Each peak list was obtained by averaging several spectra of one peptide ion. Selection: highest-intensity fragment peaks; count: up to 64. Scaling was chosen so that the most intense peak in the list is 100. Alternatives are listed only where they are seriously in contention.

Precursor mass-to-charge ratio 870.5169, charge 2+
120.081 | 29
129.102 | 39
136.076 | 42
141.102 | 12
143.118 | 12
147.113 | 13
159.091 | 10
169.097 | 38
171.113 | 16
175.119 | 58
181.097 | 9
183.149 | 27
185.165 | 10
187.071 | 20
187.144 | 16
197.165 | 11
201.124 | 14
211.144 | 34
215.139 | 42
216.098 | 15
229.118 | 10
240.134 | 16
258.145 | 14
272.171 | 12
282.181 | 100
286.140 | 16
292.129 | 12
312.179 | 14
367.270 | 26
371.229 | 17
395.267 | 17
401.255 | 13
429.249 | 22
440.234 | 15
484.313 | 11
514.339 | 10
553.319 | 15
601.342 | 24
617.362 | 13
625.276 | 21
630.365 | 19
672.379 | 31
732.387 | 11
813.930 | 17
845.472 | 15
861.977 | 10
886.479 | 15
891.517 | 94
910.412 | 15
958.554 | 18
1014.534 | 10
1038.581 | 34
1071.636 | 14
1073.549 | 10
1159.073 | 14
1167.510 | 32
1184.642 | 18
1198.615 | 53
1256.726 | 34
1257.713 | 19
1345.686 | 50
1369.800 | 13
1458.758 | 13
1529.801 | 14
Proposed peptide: KELLGQLLLDEIVTR (confidence 0.99)
Mods: none; Bond coverage: 9 of 14; Protein's organism: Escherichia coli
Fragment matches: y(1) (175.119); y(11) (1256.726); y(11) iso1 (1257.713); y(8) (958.554); b(3) (371.229); b(2)-H2O (240.134); y(7) (845.472); y(9) (1071.636); b(2) (258.145); y(5) (617.362); y(12) (1369.800); y(6) (732.387); b(4) (484.313)

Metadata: The biological source of the sample is Escherichia coli. Fragment ions were generated by HCD.